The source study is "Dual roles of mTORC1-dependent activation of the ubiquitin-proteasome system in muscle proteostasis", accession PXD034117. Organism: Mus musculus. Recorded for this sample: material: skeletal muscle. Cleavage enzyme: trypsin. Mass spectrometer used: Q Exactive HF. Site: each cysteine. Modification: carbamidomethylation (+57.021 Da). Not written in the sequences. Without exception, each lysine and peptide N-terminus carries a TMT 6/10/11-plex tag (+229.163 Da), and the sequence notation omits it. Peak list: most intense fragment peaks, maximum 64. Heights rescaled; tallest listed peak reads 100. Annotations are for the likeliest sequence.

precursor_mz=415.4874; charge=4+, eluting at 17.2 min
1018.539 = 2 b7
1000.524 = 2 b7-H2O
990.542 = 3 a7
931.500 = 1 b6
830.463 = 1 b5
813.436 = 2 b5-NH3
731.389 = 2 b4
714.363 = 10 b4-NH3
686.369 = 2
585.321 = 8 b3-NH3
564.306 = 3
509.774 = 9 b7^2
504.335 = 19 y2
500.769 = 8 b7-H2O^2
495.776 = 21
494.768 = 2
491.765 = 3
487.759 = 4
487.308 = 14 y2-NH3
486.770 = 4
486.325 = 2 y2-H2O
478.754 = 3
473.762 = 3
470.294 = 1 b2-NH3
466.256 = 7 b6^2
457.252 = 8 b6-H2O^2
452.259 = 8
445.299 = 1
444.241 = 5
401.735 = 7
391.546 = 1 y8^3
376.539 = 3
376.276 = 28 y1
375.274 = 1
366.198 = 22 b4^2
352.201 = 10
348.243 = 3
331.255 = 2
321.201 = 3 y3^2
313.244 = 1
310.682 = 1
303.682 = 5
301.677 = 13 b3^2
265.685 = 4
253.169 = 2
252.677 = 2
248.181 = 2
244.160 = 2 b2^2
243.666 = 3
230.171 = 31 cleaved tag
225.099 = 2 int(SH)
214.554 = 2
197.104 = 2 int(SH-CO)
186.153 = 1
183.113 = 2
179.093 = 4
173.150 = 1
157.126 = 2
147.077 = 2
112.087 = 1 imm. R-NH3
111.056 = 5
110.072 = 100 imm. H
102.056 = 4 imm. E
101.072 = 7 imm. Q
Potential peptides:
#1 TRDEVTSHQK 99%
PTMs: only the fixed ones
Molecular formula: C64[13C]8H121N19[15N]2O23
Theoretical neutral mass: 1657.9153 Da
Intensity explained: 71%
Cleavages seen: 8 of 9
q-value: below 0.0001
Order taken from the database: T1-R2